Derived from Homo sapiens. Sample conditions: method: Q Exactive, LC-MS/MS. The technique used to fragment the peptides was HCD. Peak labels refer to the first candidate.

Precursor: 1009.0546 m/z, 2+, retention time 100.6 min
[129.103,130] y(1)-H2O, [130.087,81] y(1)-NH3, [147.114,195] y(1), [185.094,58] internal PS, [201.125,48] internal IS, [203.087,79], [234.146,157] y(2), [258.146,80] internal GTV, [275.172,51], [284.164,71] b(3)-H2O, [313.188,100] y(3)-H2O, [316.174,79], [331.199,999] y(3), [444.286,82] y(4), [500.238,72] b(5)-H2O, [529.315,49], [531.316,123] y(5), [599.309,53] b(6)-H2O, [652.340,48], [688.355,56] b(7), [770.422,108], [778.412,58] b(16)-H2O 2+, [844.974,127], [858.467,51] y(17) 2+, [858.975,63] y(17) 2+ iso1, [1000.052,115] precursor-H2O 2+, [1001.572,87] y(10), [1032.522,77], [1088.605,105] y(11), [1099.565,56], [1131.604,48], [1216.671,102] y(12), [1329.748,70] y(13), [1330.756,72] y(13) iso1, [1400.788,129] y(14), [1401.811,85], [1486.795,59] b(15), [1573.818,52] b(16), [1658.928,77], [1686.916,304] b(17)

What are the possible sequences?
STISEVALQSGRGTVSLPSK (high)

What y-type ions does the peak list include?
y1, y2, y3, y4, y5, y10, y11, y12, y13, y14 and y17.

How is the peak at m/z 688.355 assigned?
That's b(7) at m/z 688.355, in other words the first 7 residues (STISEVA), charge 1+.